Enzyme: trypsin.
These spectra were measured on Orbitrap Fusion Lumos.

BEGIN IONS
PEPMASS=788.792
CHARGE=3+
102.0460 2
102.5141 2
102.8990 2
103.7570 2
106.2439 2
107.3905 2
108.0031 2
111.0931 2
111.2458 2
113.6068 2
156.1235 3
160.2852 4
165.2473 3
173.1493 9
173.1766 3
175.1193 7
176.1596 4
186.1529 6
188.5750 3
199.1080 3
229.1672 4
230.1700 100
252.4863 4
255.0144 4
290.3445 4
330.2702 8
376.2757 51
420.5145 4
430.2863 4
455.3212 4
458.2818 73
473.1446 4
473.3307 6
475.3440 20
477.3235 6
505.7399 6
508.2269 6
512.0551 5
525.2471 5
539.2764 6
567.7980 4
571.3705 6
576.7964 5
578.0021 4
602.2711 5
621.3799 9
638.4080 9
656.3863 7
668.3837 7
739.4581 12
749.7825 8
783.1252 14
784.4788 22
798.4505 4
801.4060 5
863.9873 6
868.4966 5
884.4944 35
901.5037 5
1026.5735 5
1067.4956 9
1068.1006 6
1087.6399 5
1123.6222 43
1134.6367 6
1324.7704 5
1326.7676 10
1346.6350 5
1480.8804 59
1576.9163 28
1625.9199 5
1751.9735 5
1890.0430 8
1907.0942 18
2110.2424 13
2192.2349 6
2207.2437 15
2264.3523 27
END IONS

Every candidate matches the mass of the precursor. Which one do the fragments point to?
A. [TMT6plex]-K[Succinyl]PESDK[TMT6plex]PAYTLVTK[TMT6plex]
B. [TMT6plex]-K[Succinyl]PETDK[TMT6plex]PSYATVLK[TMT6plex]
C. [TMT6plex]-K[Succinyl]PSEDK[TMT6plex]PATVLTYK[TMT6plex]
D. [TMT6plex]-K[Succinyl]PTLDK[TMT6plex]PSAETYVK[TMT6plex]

D fits best.

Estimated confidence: probable
Peaks accounted for: 376.2757 y1+ +K[TMT6plex], 475.3440 y2+ +V, 638.4080 y3+ +Y, 739.4581 y4+ +T, 868.4966 y5+ +E, 1026.5735 y7+ +SA, 1123.6222 y8+ +P, 1480.8804 y9+ +K[TMT6plex], 798.4505 y10++ +D, 1907.0942 y13+ +PTL, 458.2818 b1+ +[TMT6plex]-K[Succinyl], 656.3863 b3+ +PT, 884.4944 b5+ +LD, 621.3799 b6++ +K[TMT6plex], 1625.9199 b10+, 863.9873 b11++ +T, 1890.0430 b12+ +Y, 430.2863 a1+, 783.1252 p-NH3+++, 199.1080 int PT, 455.3212 int K[TMT6plex]P, 784.4788 int PTLDK[TMT6plex], 230.1700 tag ion